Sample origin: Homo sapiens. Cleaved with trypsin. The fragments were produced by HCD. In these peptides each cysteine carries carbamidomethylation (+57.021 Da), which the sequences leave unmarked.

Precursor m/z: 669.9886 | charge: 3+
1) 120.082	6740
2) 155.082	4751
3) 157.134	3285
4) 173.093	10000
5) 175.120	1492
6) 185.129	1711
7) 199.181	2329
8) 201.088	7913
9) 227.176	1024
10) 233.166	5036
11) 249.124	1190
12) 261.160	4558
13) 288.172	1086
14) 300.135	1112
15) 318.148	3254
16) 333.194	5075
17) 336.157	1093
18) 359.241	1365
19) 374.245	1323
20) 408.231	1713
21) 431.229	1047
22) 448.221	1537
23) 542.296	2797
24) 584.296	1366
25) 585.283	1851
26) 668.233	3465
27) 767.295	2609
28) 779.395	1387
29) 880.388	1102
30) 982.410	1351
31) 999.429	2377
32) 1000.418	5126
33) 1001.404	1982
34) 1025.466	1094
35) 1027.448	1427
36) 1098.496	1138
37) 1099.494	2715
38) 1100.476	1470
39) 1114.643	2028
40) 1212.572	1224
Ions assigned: 333.194 -> y2 | 448.221 -> y3 | 585.283 -> y4 | 1000.418 -> y8 | 1099.494 -> y9 | 1212.572 -> y10 | 201.088 -> b2 | 982.410 -> y8-H2O | 173.093 -> a2 | 233.166 -> int(FL-CO) | 249.124 -> int(TF) | 261.160 -> int(FL) | 318.148 -> int(STF-H2O) | 336.157 -> int(STF) | 374.245 -> int(LFL) | 408.231 -> int(FLF) | 120.082 -> immonium F
Top candidate: AESTFLFLVGQDDHN(deam)WK, probability 85%
Precursor error: +3.3 ppm
Explained intensity: 59%
Bond coverage: 7 of 16
Neutral mass: 2006.944 Da